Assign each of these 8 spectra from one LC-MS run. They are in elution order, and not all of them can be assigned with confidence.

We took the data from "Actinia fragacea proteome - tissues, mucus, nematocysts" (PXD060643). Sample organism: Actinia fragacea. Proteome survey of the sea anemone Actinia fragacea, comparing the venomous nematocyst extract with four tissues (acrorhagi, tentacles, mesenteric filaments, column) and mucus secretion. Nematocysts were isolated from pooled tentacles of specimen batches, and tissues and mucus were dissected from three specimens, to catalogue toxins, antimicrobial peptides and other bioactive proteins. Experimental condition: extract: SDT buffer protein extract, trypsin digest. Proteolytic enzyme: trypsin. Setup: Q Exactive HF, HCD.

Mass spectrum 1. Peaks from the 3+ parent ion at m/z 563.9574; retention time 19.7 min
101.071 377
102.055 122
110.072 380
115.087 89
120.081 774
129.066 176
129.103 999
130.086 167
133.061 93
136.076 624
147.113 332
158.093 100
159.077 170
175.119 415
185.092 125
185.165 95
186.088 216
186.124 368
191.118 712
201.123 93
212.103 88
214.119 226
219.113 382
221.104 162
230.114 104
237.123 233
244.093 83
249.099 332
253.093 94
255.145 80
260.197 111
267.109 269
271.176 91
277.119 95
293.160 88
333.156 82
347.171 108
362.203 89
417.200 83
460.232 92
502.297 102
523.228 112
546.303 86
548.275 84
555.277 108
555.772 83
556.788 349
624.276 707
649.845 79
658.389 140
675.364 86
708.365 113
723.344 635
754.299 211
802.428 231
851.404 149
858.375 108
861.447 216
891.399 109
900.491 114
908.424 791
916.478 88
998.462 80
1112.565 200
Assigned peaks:
ion	m/z
y1+	147.113
y2+	260.197
y4+	502.297
y6+	658.389
y8+	900.491
y10+	1112.565
y10++	556.788
b2+	129.066
b3+	230.114
y1-H2O+	129.103
y1-NH3+	130.086
y10-NH3++	548.275
b3-H2O+	212.103
a2+	101.071
immonium Y	136.076
What it could be:
  GATYGKPN[Deamidated]NQGVNQLK, 85%
  GATYGKPNN[Deamidated]QGVNQLK, 10%
Bonds covered: 8 of 15 | Source protein: Ribosomal protein L15 (LOC116306391, A0A6P8J417)

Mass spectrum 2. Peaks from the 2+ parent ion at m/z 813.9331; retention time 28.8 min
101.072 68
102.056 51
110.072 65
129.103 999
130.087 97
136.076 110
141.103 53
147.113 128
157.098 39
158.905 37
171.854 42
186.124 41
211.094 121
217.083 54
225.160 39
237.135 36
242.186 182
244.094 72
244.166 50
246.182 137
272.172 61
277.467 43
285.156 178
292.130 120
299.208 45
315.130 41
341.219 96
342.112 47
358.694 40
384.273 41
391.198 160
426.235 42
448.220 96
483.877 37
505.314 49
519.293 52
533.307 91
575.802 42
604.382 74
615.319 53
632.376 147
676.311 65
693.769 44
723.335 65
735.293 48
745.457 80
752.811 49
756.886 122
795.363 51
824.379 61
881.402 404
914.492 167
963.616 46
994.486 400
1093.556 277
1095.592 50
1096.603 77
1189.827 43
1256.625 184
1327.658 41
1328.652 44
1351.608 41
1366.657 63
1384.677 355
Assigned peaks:
ion	m/z
y1+	147.113
y2+	246.182
y6+	723.335
y7+	824.379
y8+	881.402
y9+	994.486
y10+	1093.556
y11+	1256.625
y12+	1327.658
y13+	1384.677
y14++	756.886
b2+	242.186
b3+	299.208
b5+	533.307
b6+	632.376
b7+	745.457
b11++	575.802
y1-H2O+	129.103
y1-NH3+	130.087
y13-H2O+	1366.657
b2-NH3+	225.160
a5+	505.314
a6+	604.382
internal-KG	186.124
internal-GAY	292.130
internal-GAYV	391.198
immonium E	102.056
immonium Y	136.076
y12+ isotope	1328.652
What it could be:
  LKGAYVIGTC[Carbamidomethyl]STEVK at M+1, 99%
Bonds covered: 12 of 14 | Source protein: Uncharacterized protein LOC116307088 (LOC116307088, A0A6P8J0U0)

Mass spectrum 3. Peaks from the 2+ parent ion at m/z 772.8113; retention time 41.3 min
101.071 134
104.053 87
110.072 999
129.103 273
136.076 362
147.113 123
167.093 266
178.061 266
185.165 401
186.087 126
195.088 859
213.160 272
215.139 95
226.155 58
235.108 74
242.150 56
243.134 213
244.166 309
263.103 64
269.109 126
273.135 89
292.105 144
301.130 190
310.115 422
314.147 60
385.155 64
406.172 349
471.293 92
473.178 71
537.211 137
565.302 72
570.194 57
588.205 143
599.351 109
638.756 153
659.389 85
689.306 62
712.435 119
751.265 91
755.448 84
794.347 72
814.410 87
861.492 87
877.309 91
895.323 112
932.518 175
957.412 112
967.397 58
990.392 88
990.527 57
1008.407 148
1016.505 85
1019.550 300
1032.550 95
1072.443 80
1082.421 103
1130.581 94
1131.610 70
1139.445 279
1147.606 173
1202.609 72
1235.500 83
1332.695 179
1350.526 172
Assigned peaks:
ion	m/z
y2+	269.109
y3+	406.172
y4+	537.211
y7+	794.347
y8+	957.412
y9+	1072.443
y10+	1235.500
y11+	1350.526
b2+	195.088
b3+	310.115
b4+	473.178
b5+	588.205
b6+	751.265
b8+	895.323
b9+	1008.407
b10+	1139.445
b11++	638.756
b3-H2O+	292.105
b5-H2O+	570.194
b8-H2O+	877.309
b9-H2O+	990.392
a2+	167.093
internal-HY-CO	273.135
internal-HY	301.130
immonium M	104.053
immonium H	110.072
immonium Y	136.076
What it could be:
  GHDYDYGSIMHYS, 99%
Bonds covered: 9 of 12 | Source protein: Metalloendopeptidase (LOC116297204, A0A6P8I0J0)

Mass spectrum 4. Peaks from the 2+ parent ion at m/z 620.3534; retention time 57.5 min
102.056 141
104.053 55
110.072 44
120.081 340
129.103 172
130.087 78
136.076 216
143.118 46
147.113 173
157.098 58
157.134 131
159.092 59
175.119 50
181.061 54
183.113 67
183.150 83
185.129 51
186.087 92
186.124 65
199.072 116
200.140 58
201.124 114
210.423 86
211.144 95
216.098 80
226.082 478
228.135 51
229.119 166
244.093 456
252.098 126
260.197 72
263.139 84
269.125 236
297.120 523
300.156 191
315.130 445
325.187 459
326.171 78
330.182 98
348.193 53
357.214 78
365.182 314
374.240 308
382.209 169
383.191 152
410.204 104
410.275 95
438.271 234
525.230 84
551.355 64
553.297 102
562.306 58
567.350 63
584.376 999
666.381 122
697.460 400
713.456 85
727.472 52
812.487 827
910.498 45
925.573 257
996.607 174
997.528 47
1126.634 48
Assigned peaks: none made
What it could be: none found

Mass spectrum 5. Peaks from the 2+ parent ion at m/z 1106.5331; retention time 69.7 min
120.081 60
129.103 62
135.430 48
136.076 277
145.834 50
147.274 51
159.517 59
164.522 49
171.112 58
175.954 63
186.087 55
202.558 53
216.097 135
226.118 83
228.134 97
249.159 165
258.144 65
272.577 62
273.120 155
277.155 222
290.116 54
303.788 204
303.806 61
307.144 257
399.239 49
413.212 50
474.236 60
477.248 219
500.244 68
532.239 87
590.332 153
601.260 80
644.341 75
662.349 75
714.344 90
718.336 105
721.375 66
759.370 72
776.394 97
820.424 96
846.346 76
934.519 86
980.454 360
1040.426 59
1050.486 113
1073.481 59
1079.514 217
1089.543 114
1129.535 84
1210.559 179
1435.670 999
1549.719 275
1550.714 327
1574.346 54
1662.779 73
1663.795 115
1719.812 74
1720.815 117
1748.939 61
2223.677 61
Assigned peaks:
ion	m/z
y2+	307.144
y4+	477.248
y5+	590.332
y7+	820.424
y8+	980.454
y9+	1079.514
y10+	1210.559
y12+	1435.670
y12++	718.336
y13+	1549.719
y14+	1662.779
y15+	1719.812
b2+	277.155
b6+	662.349
b7+	776.394
y1-H2O+	129.103
y2-NH3+	290.116
b4-H2O+	474.236
b5-NH3+	532.239
b6-H2O+	644.341
b7-NH3+	759.370
a2+	249.159
internal-GL	171.112
internal-QG	186.087
internal-SQ	216.097
internal-PQ	226.118
internal-LN	228.134
internal-SQG	273.120
internal-QGLN	413.212
immonium Y	136.076
y13+ isotope	1550.714
y14+ isotope	1663.795
y15+ isotope	1720.815
What it could be:
  YLSQGLNPQMVC[Carbamidomethyl]TELGLC[Carbamidomethyl]K at M+1, 98%
Bonds covered: 12 of 18 | Source protein: Prosaposin-like (LOC116306814, A0A6P8IZZ5)

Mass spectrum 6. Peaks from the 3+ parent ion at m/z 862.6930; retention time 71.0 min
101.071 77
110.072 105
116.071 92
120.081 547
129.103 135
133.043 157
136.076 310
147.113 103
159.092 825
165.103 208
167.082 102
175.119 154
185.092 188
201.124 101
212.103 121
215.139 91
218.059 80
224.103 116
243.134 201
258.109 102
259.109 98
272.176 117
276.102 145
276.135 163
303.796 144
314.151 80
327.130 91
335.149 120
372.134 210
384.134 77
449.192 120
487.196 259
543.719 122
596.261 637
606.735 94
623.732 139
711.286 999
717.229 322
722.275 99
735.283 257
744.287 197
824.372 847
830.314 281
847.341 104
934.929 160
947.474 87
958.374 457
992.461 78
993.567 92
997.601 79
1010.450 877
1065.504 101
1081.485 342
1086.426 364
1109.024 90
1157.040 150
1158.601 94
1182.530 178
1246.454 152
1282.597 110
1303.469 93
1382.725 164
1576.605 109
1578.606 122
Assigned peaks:
ion	m/z
y1+	175.119
y2+	335.149
y3+	449.192
y4+	596.261
y5+	711.286
y6+	824.372
y7+	1010.450
y8+	1081.485
y9+	1182.530
b6+	717.229
b7+	830.314
b8+	958.374
b9+	1086.426
b9++	543.719
b10+	1246.454
b10++	623.732
b11+	1303.469
b14+	1576.605
b13-H2O++	744.287
internal-C[Carbamidomethyl]G	218.059
internal-DYAH	487.196
immonium Q	101.071
immonium H	110.072
immonium F	120.081
immonium C(cam)	133.043
immonium Y	136.076
immonium W	159.092
What it could be:
  C[Pyro-carbamidomethyl]SDYAHLQQC[Carbamidomethyl]GTTAWIDFNC[Carbamidomethyl]R, 70%
  anything else, 30%

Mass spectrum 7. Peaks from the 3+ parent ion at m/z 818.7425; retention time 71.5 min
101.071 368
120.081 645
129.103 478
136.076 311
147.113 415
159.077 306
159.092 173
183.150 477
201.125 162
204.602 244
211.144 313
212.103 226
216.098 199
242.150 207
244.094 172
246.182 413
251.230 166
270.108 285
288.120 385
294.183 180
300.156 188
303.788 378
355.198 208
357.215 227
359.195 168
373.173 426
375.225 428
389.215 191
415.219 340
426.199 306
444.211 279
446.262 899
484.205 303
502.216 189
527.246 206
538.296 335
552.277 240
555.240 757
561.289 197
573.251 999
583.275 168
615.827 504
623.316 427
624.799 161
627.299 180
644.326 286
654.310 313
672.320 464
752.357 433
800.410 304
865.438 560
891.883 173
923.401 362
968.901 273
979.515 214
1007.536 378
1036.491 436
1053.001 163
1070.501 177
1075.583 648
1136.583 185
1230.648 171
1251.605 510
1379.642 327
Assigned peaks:
ion	m/z
y1+	147.113
y4+	389.215
y5+	552.277
y6+	623.316
y7+	752.357
y8+	865.438
y10+	1075.583
y10++	538.296
b2+	159.077
b3+	216.098
b9+	923.401
b10+	1036.491
b13+	1379.642
y1-H2O+	129.103
y2-NH3+	201.125
immonium Q	101.071
immonium Y	136.076
What it could be:
  TGGTLEDQVIQTNPILEAYGNAK and a sodium ion in place of a proton (+21.982 Da), position not fixed by the fragments, 90%
Source protein: Myosin heavy chain, striated muscle-like isoform X1 (LOC116299520, A0A6P8IE54)

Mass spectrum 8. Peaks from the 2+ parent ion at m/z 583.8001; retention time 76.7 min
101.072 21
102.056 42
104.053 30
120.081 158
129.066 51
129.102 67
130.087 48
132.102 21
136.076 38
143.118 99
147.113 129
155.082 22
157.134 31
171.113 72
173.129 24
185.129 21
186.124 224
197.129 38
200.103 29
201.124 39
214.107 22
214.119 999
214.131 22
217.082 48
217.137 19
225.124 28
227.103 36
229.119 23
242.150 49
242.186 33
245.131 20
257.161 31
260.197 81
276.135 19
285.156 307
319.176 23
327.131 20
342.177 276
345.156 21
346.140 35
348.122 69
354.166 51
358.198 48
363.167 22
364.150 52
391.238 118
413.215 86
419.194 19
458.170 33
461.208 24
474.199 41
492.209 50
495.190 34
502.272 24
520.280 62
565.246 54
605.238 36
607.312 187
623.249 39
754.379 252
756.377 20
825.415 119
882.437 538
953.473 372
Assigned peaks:
ion	m/z
y1+	147.113
y2+	260.197
y3+	391.238
y4+	520.280
y5+	607.312
y6+	754.379
y7+	825.415
y8+	882.437
y9+	953.473
b2+	214.119
b3+	285.156
b4+	342.177
b5+	413.215
y1-H2O+	129.102
y1-NH3+	130.087
y2-H2O+	242.186
y4-H2O+	502.272
a2+	186.124
a3+	257.161
internal-AG-CO	101.072
internal-AG	129.066
internal-LA-CO	157.134
internal-LA	185.129
internal-AGA	200.103
internal-SE	217.082
internal-ML-CO	217.137
internal-LAG	242.150
internal-ML	245.131
internal-GAF	276.135
internal-FSE-H2O	346.140
internal-SEM	348.122
internal-GAFS	363.167
internal-FSE	364.150
internal-SEML	461.208
internal-FSEM	495.190
immonium E	102.056
immonium M	104.053
immonium F	120.081
What it could be:
  [Carbamyl]-GLAGAFSEMLK, 85%
  anything else, 15%
Bonds covered: 9 of 10 | Source protein: Talin-2-like (LOC116304195, A0A6P8IU60)